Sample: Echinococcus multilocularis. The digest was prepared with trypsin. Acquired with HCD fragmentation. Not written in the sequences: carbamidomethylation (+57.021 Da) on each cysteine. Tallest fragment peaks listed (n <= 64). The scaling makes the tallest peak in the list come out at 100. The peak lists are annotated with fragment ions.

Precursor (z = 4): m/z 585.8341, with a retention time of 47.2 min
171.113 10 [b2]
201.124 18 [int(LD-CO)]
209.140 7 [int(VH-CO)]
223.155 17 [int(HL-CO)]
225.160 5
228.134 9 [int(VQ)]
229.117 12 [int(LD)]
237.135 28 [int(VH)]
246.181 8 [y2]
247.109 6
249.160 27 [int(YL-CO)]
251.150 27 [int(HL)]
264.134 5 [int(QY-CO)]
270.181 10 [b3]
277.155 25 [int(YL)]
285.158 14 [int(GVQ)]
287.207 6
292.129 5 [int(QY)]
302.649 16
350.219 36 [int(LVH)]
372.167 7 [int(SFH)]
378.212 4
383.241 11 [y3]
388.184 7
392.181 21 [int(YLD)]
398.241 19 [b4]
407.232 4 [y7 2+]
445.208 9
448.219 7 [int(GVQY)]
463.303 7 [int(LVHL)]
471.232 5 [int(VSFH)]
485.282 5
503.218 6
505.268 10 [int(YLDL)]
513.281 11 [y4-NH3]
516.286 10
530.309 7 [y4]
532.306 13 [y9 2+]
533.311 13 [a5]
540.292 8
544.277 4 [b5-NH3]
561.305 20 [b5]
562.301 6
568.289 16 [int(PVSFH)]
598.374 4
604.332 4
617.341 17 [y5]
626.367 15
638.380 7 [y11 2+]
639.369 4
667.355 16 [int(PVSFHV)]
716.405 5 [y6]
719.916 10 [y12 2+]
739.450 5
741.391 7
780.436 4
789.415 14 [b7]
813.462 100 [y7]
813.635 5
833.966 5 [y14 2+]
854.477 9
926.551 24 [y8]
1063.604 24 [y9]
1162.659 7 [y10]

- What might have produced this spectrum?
  * LGVQYLDLYLVHLPVSFHVK, very high, 99%

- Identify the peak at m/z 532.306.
  For m/z 532.306, the assignment is y9 2+: the last 9 residues (HLPVSFHVK), charge 2+.